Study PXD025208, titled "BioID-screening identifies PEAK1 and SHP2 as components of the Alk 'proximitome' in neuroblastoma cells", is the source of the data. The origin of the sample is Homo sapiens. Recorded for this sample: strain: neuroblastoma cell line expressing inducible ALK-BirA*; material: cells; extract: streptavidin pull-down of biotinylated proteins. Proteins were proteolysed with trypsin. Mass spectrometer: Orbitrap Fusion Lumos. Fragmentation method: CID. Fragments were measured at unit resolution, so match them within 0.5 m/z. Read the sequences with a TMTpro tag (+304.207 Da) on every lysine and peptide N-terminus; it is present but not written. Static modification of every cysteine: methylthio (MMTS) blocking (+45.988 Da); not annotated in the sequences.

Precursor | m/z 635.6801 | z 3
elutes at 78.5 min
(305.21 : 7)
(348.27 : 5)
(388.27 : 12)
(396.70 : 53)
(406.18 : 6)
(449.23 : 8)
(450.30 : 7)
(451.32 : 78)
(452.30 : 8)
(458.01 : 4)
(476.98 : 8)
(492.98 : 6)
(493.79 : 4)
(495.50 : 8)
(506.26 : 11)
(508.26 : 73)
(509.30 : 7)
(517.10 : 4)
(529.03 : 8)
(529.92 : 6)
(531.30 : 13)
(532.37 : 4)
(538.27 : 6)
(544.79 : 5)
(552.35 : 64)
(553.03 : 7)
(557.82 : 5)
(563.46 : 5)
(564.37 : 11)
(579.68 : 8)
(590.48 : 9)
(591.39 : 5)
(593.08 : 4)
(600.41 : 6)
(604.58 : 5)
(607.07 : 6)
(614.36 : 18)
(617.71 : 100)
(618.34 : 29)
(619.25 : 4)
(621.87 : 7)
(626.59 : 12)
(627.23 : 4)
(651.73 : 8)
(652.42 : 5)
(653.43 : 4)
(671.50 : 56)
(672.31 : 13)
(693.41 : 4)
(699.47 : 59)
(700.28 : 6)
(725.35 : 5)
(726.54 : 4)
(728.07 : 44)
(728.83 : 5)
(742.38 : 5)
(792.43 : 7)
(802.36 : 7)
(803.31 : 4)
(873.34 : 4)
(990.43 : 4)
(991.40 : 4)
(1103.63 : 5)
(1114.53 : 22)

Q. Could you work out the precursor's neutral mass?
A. 1904.018 Da = 3 × (m/z − 1.00728).

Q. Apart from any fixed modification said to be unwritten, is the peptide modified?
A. No, none.

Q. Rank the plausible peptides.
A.
1. WMAPEAIMYGK | 99%

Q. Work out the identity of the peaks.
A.
y1 +K 451.32
y2 +G 508.26
y3 +Y 671.50
y4 +M 802.36
y8++ 607.07
b3 +WMA 693.41
b6 +PEA 990.43
b7 +I 1103.63
b7++ 552.35
b8++ +M 617.71
b9++ +Y 699.47
b10++ +G 728.07
y1 13C 452.30
y2 13C 509.30
y3 13C 672.31
y4 13C 803.31